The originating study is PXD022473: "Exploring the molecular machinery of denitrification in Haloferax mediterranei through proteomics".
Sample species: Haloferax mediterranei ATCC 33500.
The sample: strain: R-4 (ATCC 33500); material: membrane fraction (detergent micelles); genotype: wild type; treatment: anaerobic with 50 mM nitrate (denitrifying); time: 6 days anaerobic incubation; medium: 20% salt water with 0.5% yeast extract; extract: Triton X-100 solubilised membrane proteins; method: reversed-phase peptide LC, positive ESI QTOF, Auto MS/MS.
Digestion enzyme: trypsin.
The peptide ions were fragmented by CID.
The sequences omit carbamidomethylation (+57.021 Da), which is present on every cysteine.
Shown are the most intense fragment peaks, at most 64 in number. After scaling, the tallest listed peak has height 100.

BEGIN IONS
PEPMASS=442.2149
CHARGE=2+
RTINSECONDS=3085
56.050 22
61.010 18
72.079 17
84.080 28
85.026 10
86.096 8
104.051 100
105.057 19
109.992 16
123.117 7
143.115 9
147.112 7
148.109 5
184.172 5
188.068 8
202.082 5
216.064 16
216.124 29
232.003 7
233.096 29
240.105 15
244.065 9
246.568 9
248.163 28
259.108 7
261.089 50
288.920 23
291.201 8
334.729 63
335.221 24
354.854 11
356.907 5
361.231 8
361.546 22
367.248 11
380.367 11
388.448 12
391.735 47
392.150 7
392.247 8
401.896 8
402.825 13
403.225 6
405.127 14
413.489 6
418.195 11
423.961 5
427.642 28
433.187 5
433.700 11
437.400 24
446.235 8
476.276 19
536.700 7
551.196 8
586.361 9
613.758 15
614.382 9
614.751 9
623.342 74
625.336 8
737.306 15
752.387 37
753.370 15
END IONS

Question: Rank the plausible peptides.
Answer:
* MEFDLTK (95%)

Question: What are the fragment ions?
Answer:
84.08  immonium K-NH3
86.10  immonium L/I
104.05  immonium M
105.06  immonium M isotope
147.11  y1
233.10  a2
248.16  y2
261.09  b2
433.70  p-NH3++
476.28  y4
623.34  y5
737.31  b6
752.39  y6

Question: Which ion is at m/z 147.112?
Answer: m/z 147.112 represents y1, namely the last residue (K), charge 1+.

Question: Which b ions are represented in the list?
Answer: b2 and b6.

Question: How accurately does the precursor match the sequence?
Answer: The m/z should be 442.2151 in theory, so the error is -0.5 ppm.